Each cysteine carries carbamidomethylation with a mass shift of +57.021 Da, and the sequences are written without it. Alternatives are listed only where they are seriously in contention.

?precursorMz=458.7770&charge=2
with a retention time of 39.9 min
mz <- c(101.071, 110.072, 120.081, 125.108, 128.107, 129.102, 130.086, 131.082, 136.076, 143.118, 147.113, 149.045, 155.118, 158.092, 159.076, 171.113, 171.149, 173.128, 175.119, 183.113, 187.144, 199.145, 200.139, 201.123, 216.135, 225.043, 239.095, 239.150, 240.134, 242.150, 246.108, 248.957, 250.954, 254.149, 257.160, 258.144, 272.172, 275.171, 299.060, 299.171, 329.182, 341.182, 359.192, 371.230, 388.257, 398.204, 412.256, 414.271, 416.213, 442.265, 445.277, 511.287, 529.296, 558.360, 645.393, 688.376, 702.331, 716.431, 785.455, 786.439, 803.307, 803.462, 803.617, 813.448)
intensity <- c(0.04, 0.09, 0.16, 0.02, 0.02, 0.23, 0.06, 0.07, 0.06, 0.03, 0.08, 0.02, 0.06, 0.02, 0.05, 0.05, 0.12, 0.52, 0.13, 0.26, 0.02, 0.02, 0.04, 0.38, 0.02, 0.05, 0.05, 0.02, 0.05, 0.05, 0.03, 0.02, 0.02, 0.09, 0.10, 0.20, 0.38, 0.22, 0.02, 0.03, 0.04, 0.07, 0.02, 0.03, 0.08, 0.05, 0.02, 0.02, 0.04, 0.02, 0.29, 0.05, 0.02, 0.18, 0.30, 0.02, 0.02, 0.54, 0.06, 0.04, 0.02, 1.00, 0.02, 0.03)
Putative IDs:
* ISASLGLQK, 99%
Calculated mass: 915.5389 Da
Share of listed intensity explained: 76%
Bonds covered: 8 of 8
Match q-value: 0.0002
Measured neutral mass: 915.539 Da
Ions assigned:
y8: 803.462
y7: 716.431
a2: 173.128
b2: 201.123
y6: 645.393
y4: 445.277
b2-H2O: 183.113
y1-H2O: 129.102
y2: 275.171
y2-NH3: 258.144
y5: 558.360
y2-H2O: 257.160
b3-H2O: 254.149
y1: 147.113
y3: 388.257
b4-H2O: 341.182
internal SA-CO: 131.082
y1-NH3: 130.086
y8-H2O: 785.455
internal SA: 159.076
b6-H2O: 511.287
internal LG: 171.113
internal LQ: 242.150
immonium Q: 101.071
y8-NH3: 786.439
internal ASLG: 329.182
internal LG-CO: 143.118
internal GLQ: 299.171
internal SAS: 246.108
y3-NH3: 371.230
b4: 359.192
b6: 529.296
internal LGLQ: 412.256

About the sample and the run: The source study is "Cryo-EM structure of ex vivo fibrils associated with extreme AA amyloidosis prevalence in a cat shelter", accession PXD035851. The origin of the sample is Felis catus. AA amyloid fibrils were extracted post-mortem from the kidney of a domestic short hair cat that died of renal failure in a shelter with high AA amyloidosis prevalence. The fibril extract was analysed by cryo-EM for structure and by LC-MS/MS to identify the fibril protein (serum amyloid A). There is a single proteomics run and no comparison groups. Proteins were proteolysed with trypsin. The peptide ions were fragmented by HCD; the mass spectrometer was Q Exactive.